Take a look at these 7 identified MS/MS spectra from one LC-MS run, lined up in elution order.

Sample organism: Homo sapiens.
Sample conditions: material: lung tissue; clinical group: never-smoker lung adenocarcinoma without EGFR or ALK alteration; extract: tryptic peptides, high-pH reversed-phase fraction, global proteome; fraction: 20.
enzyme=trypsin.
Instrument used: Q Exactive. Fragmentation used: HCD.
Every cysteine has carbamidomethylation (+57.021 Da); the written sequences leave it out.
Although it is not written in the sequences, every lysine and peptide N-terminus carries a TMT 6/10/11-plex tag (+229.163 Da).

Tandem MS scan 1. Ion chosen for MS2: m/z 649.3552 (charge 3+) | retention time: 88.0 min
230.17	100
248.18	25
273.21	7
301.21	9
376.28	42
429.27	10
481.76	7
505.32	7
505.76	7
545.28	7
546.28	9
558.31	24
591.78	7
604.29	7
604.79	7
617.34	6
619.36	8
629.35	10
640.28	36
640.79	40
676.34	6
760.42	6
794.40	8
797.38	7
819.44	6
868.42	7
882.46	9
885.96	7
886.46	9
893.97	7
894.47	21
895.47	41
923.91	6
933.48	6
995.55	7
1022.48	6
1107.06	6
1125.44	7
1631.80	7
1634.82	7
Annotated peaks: 376.28 y1 +K, 505.32 y2 +E, 619.36 y3 +N, 819.44 y5 +AE, 933.48 y6 +N, 301.21 b1 +A, 429.27 b2 +Q, 558.31 b3 +E, 629.35 b4 +A, 882.46 b6-NH3, 995.55 b7-NH3, 273.21 a1, 230.17 whole tag
Best candidate: AQEANRLNAENEK via the M+1 peak
Estimated probability: 99%
Competing matches: n/a
Modified residues: only the fixed ones | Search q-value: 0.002 | Source protein: Autophagy-related protein 16-1 (ATG16L1, Q676U5) | Residues: 199-211 | Observed mass: 1945.044 Da (M+1 peak)

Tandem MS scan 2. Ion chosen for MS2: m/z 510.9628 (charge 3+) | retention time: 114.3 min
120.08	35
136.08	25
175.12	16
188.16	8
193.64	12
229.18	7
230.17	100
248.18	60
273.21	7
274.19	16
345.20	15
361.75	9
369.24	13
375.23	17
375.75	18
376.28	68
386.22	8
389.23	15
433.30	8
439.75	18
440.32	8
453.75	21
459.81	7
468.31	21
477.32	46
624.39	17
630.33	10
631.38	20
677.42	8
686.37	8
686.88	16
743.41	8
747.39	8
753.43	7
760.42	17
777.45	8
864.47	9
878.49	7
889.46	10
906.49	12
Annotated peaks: 376.28 y1 +K, 477.32 y2 +T, 624.39 y3 +F, 753.43 y4 +E, 193.64 b1 2+ +R, 777.45 b4 +VYE, 389.23 b4 2+, 906.49 b5 +E, 453.75 b5 2+, 864.47 y5-H2O, 468.31 b2-NH3, 631.38 b3-NH3, 760.42 b4-NH3, 889.46 b5-NH3, 878.49 a5, 120.08 F immonium, 136.08 Y immonium, 230.17 whole tag
Best candidate: RVYEEFTK via the M+1 peak
Estimated probability: 99%
Competing matches: n/a
Modified residues: only the fixed ones | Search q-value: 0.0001 | Source protein: Integrator complex subunit 4 (INTS4, Q96HW7) | Residues: 8-15 | Observed mass: 1529.867 Da (M+1 peak)

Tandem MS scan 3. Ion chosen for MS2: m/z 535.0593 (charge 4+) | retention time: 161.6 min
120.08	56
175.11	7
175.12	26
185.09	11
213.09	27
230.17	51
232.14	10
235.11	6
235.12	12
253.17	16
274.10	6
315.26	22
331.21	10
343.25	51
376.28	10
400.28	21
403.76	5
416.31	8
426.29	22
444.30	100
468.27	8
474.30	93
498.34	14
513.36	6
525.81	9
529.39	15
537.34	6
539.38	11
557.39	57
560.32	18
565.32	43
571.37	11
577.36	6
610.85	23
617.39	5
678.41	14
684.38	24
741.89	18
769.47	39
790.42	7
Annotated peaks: 175.12 y1 +R, 232.14 y2 +G, 331.21 y3 +V, 468.27 y4 +H, 565.32 y5 +P, 678.41 y6 +I, 474.30 y8 2+ +LR, 560.32 y10 2+ +GD, 610.85 y11 2+ +T, 684.38 y12 2+ +F, 741.89 y13 2+ +D, 790.42 y14 2+ +P, 343.25 b1 +I, 444.30 b2 +T, 557.39 b3 +L, 769.47 b5 +PD, 426.29 b2-H2O, 539.38 b3-H2O, 315.26 a1, 416.31 a2, 529.39 a3, 185.09 internal PD-CO, 213.09 internal PD, 235.12 internal PH, 274.10 internal TGD, 120.08 F immonium, 230.17 whole tag
Best candidate: ITLPDFTGDLRIPHVGR via the M+1 peak
Estimated probability: 99%
Competing matches: n/a
Modified residues: only the fixed ones | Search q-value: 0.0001 | Source protein: Lipopolysaccharide-binding protein (LBP, P18428) | Residues: 57-73 | Observed mass: 2136.208 Da (M+1 peak)

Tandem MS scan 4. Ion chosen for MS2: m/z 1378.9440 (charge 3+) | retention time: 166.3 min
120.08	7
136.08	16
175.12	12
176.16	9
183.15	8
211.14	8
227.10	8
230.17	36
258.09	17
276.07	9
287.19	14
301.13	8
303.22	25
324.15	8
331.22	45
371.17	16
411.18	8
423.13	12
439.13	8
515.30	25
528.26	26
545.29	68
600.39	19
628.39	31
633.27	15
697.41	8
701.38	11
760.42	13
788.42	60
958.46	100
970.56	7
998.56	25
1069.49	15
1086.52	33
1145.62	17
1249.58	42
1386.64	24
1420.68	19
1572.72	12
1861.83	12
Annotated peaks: 175.12 y1 +R, 545.29 y4 +PCL, 701.38 y6 +GV, 958.46 y8 +PC, 1086.52 y9 +Q, 1249.58 y10 +Y, 1386.64 y11 +H, 1572.72 y12 +W, 331.22 b1 +T, 515.30 b3 +PS, 628.39 b4 +I, 788.42 b5 +C, 998.56 b7 +PL, 1145.62 b8 +F, 1420.68 b10 +CD, 528.26 y4-NH3, 1069.49 y9-NH3, 303.22 a1, 600.39 a4, 760.42 a5, 970.56 a7, 183.15 internal PL-CO, 211.14 internal PL, 227.10 internal PE, 258.09 internal CP, 276.07 internal CD, 301.13 internal HY, 324.15 internal WH, 371.17 internal ICP, 423.13 internal FCD, 439.13 internal CDY, 633.27 internal PLFCD, 120.08 F immonium, 136.08 Y immonium, 230.17 whole tag
Best candidate: TPSICPLFCDYYNPEGQCEWHYQPCGVPCLR via the M+2 peak
Estimated probability: 90%
Competing matches: TPSICPLFCDYYN(deam)PEGQCEWHYQPCGVPCLR via the M+1 peak (5%)
Modified residues: only the fixed ones | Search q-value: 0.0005 | Source protein: Mucin-5AC (MUC5AC, P98088) | Residues: 1157-1187 | Observed mass: 4133.810 Da (M+2 peak)

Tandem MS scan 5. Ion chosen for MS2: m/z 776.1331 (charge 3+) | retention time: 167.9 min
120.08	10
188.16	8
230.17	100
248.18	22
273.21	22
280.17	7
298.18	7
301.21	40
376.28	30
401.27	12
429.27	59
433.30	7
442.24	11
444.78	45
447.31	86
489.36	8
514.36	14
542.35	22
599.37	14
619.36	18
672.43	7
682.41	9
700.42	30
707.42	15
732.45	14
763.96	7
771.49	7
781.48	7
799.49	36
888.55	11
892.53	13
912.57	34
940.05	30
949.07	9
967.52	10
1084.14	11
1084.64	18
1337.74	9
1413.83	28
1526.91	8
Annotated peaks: 376.28 y1 +K, 447.31 y2 +A, 619.36 y4 +GD, 732.45 y5 +L, 888.55 y6 +R, 444.78 y6 2+, 1413.83 y11, 707.42 y11 2+, 1526.91 y12 +L, 763.96 y12 2+, 892.53 y15 2+ +GTV, 949.07 y16 2+ +I, 301.21 b1 +A, 429.27 b2 +Q, 542.35 b3 +I, 599.37 b4 +G, 700.42 b5 +T, 799.49 b6 +V, 912.57 b7 +L, 940.05 b16 2+, 682.41 b5-H2O, 781.48 b6-H2O, 273.21 a1, 401.27 a2, 514.36 a3, 771.49 a6, 280.17 internal LPS-H2O, 298.18 internal LPS, 442.24 internal DRLG, 230.17 whole tag
Best candidate: AQIGTVLPSLIDRLGDAK via the M+1 peak
Estimated probability: 99%
Competing matches: n/a
Modified residues: only the fixed ones | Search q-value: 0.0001 | Source protein: CLIP-associating protein 1 (CLASP1, Q7Z460) | Residues: 87-104 | Observed mass: 2325.377 Da (M+1 peak)

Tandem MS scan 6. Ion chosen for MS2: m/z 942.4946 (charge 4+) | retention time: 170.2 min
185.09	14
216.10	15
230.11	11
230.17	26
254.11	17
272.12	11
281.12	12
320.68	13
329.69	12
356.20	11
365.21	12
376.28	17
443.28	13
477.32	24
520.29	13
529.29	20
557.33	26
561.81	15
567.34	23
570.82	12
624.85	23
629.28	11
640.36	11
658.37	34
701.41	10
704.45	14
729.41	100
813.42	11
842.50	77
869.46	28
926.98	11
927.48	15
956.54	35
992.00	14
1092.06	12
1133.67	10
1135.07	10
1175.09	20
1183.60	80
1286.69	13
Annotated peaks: 376.28 y1 +K, 477.32 y2 +T, 704.45 y4 +NI, 1133.67 y7 +RCI, 567.34 y7 2+, 624.85 y8 2+ +D, 869.46 y12 2+, 926.98 y13 2+ +D, 1135.07 y17 2+, 1183.60 y18 2+ +P, 443.28 b2 +NV, 557.33 b3 +N, 658.37 b4 +T, 729.41 b5 +A, 842.50 b6 +L, 956.54 b7 +N, 1286.69 b10 +TTQ, 1175.09 y18-NH3 2+, 640.36 b4-H2O, 701.41 a5, 185.09 internal PS, 216.10 internal NT, 230.11 internal TQ, 254.11 internal PSS-H2O, 272.12 internal PSS, 629.28 internal PSSIED, 230.17 whole tag, 927.48 y13 2+ 13C
Best candidate: NVNTALNTTQIPSSIEDIFNDDRCINITK via the M+2 peak
Estimated probability: 99%
Competing matches: n/a
Modified residues: only the fixed ones | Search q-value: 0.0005 | Source protein: NEDD8-activating enzyme E1 regulatory subunit (NAE1, Q13564) | Residues: 271-299 | Observed mass: 3765.949 Da (M+2 peak)

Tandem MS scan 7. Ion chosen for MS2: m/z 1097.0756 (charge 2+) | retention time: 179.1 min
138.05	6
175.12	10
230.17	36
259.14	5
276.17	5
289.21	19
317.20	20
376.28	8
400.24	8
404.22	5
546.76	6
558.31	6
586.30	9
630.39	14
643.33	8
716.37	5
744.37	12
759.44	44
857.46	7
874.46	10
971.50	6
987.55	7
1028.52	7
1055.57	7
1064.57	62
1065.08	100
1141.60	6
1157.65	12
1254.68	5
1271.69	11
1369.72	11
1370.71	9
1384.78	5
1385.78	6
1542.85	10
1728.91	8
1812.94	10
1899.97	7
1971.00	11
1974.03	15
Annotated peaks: 175.12 y1 +R, 276.17 y2 +T, 404.22 y3 +Q, 630.39 y5 +LL, 759.44 y6 +E, 874.46 y7 +D, 987.55 y8 +L, 1157.65 y10 +GL, 1271.69 y11 +N, 1384.78 y12 +I, 1542.85 y14 +GT, 1728.91 y16 +GE, 317.20 b1 +S, 259.14 y2-NH3, 400.24 b2-CH4SO, 586.30 b4-CH4SO, 643.33 b5-CH4SO, 744.37 b6-CH4SO, 857.46 b7-CH4SO, 971.50 b8-CH4SO, 1028.52 b9-CH4SO, 1141.60 b10-CH4SO, 1254.68 b11-CH4SO, 1369.72 b12-CH4SO, 1899.97 b16-NH3, 289.21 a1, 1064.57 precursor-CH4SO 2+, 230.17 whole tag, 1065.08 precursor-CH4SO 2+ 13C, 1385.78 y12 13C
Best candidate: SM(ox)GEGTINGLLDELLQTR via the M+1 peak
Estimated probability: 99%
Competing matches: n/a
Modified residues: oxidation on M2 | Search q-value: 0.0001 | Observed mass: 2192.137 Da (M+1 peak)